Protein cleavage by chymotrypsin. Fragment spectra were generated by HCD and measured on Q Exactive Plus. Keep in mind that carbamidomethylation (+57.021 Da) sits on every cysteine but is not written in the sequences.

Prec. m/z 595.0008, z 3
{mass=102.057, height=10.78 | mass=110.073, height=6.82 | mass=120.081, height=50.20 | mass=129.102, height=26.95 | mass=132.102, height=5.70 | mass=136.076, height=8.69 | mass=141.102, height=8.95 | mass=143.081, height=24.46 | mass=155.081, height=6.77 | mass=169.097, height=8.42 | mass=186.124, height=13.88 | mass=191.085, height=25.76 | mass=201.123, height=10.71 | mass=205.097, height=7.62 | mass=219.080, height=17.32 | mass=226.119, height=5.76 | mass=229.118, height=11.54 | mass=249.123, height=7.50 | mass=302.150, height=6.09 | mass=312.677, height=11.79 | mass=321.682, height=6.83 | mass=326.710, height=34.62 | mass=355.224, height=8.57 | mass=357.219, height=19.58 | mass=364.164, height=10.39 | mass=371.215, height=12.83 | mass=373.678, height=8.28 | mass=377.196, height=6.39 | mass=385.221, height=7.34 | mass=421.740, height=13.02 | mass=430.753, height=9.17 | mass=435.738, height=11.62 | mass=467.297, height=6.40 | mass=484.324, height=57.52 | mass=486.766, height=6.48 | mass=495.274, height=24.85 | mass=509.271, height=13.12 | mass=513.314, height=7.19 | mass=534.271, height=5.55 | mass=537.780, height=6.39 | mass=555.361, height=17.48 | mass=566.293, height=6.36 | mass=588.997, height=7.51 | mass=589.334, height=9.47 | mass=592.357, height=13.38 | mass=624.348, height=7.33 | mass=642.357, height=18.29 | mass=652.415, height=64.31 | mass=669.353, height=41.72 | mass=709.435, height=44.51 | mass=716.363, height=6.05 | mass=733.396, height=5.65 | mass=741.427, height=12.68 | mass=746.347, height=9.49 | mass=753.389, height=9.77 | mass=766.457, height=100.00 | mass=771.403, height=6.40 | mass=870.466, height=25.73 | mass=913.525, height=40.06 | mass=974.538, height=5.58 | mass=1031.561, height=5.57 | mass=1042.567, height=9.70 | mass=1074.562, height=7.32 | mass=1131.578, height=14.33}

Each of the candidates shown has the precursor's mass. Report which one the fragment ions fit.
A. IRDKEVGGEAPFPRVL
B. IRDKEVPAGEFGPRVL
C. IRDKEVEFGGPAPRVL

Best fit: C

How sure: 0.99
Peak annotations:
imm. F	120.081
y1	132.102
int PA-CO	141.102
int GP	155.081
int PA	169.097
int EV-CO	201.123
int FG	205.097
int GPA	226.119
int EV	229.118
b5-H2O++	312.677
b5++	321.682
y6++	326.710
y7++	355.224
b6++	371.215
b3	385.221
b7++	435.738
y4-NH3	467.297
y4	484.324
b8++	509.271
b4	513.314
b9++	537.780
y5	555.361
b10++	566.293
parent-H2O+++	588.997
parent-H2O+++ 13C	589.334
b5-H2O	624.348
b5	642.357
y6	652.415
y7	709.435
b6	741.427
y8	766.457
b7	870.466
y9	913.525
y10	1042.567
b9	1074.562
b10	1131.578